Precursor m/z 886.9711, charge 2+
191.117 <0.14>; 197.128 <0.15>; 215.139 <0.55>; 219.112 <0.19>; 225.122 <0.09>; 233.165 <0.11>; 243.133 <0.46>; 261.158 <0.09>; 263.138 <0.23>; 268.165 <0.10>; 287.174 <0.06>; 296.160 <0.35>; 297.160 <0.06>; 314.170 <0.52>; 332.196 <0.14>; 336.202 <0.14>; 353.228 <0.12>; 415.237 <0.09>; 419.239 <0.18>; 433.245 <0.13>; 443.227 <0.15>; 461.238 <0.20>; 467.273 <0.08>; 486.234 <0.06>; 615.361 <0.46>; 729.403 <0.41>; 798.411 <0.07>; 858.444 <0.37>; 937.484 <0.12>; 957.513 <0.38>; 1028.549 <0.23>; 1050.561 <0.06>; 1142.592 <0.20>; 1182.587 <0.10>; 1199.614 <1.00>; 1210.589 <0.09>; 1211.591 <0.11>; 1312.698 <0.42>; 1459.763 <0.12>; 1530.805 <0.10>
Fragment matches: 263.138 (y2+) | 419.239 (y3+) | 615.361 (y5+) | 729.403 (y6+) | 858.444 (y7+) | 957.513 (y8+) | 1028.549 (y9+) | 1142.592 (y10+) | 1199.614 (y11+) | 1312.698 (y12+) | 1459.763 (y13+) | 1530.805 (y14+) | 243.133 (b2+) | 314.170 (b3+) | 461.238 (b4+) | 1182.587 (y11-NH3+) | 225.122 (b2-H2O+) | 296.160 (b3-H2O+) | 443.227 (b4-H2O+) | 798.411 (b8-H2O+) | 215.139 (a2+) | 433.245 (a4+) | 191.117 (int(AF-CO)) | 197.128 (int(PV)) | 219.112 (int(AF)) | 233.165 (int(FL-CO)) | 261.158 (int(FL)) | 332.196 (int(IAF)) | 353.228 (int(PVR)) | 467.273 (int(NPVR))
Potential peptides:
1) EIAFLGNAVENPVRPF: very high
Elemental formula: C82H125N21O23; Monoisotopic mass: 1771.9257 Da; Error: +1.1 ppm; Matched intensity: 90%; Observed mass: 1771.928 Da; Cleavage: one end was not made by the enzyme; Order not shown by the fragments: E1-I2, P12-V13, P15-F16

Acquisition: The sample: organism: human gut metagenome; material: feces. Peptides were generated by digestion with trypsin. Acquisition was done on Q Exactive HF.